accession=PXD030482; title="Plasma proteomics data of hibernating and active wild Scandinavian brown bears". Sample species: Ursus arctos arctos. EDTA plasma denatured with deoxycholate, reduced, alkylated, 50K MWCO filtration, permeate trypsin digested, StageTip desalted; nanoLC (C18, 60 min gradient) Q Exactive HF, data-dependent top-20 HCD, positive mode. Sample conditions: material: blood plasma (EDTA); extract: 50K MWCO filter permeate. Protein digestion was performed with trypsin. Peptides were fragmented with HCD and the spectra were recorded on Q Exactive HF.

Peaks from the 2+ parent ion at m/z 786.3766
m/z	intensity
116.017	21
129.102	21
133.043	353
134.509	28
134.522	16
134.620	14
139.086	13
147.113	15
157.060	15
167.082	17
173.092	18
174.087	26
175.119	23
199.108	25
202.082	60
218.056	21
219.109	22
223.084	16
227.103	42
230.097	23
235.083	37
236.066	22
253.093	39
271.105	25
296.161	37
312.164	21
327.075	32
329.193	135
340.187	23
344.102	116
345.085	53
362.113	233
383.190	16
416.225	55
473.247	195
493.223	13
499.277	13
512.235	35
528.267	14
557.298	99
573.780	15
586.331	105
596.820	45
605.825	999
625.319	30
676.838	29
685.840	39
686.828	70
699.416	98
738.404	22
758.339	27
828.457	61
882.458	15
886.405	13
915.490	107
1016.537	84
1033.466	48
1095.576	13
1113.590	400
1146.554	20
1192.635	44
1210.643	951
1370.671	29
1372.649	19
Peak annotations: 175.119 -> y1; 329.193 -> y3; 416.225 -> y4; 473.247 -> y5; 586.331 -> y6; 699.416 -> y7; 828.457 -> y8; 915.490 -> y9; 1016.537 -> y10; 1113.590 -> y11; 557.298 -> y11++; 1210.643 -> y12; 605.825 -> y12++; 1370.671 -> y13; 685.840 -> y13++; 202.082 -> b2; 362.113 -> b3; 312.164 -> y3-NH3; 1095.576 -> y11-H2O; 1192.635 -> y12-H2O; 596.820 -> y12-H2O++; 676.838 -> y13-H2O++; 344.102 -> b3-H2O; 345.085 -> b3-NH3; 174.087 -> a2; 199.108 -> internal-PT; 296.161 -> internal-PPT; 383.190 -> internal-PPTS; 512.235 -> internal-PPTSE; 528.267 -> internal-PTSEL; 625.319 -> internal-PPTSEL; 133.043 -> C(cam) immonium
Proposed peptides:
  NSC(cam)PPTSELLGSPGR: firm, 99%
PTMs: carbamidomethylation on C3; Molecular formula: C64H106N20O24S; Calculated mass: 1570.7410 Da; Precursor mass error: -1.5 ppm; Intensity explained: 86%